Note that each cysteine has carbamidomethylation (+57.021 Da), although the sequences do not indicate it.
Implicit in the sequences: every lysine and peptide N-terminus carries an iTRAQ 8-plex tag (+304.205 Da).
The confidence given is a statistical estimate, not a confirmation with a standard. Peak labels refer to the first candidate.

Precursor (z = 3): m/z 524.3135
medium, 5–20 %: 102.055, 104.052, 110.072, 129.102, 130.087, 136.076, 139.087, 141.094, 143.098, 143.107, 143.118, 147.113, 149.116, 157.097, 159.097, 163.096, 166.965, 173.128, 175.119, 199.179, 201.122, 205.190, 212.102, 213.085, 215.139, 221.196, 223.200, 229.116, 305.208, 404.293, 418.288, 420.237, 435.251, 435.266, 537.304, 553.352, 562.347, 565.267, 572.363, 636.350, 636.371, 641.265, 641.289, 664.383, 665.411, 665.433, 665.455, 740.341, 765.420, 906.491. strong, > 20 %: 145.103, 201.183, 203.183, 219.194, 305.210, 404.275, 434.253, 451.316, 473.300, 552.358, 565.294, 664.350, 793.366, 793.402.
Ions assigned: 451.32 (y1), 552.36 (y2), 665.46 (y3), 434.25 (b1), 565.29 (b2), 793.40 (b4), 906.49 (b5), 537.30 (a2), 636.37 (a3), 201.12 (internal-VE-CO), 215.14 (internal-IT), 229.12 (internal-VE), 102.06 (imm(E)), 104.05 (imm(M)), 305.21 (intact tag)
Likeliest peptide: EMVEIITK (0.99)
Calculated monoisotopic mass: 1569.9261 Da; Mass error: -4.7 ppm; Bond coverage: 6 of 7; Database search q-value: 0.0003; Taxon: Felis catus

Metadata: Sample organism: Felis catus. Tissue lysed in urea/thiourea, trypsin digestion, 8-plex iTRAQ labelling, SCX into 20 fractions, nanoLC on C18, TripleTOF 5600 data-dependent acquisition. The sample: time: 7 days post-infection. Cleavage enzyme: trypsin. Data acquired on TripleTOF 5600.